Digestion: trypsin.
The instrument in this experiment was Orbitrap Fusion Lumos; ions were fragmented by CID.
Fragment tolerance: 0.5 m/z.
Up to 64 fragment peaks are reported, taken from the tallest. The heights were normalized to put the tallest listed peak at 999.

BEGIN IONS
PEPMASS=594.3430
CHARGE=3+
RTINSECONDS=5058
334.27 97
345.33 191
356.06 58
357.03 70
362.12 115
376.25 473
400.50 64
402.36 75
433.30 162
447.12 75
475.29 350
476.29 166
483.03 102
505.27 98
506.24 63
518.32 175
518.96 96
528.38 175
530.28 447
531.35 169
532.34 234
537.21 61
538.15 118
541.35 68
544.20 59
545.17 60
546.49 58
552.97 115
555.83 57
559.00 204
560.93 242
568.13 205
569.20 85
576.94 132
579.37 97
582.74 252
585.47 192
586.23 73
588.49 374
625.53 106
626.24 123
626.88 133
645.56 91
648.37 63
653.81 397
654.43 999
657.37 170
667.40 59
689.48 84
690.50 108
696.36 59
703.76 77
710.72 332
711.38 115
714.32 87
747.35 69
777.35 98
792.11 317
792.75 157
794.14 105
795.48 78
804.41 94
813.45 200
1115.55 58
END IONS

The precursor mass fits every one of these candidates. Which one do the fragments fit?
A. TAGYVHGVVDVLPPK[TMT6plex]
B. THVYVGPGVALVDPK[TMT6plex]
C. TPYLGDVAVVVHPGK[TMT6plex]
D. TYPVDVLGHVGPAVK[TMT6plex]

C, peptide TPYLGDVAVVVHPGK[TMT6plex].

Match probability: 0.99
Fragment assignments: 334.27: a3 or y4++; 362.12: b3; 376.25: y1; 433.30: y2; 475.29: b4; 483.03: y7++; 518.32: y8++; 530.28: y3; 531.35: y3 isotope; 532.34: b5; 560.93: y14+++; 568.13: y9++; 588.49: p-H2O+++; 625.53: y10++; 626.24: b12++; 653.81: y11++; 667.40: y4; 710.72: y12++; 792.11: y13++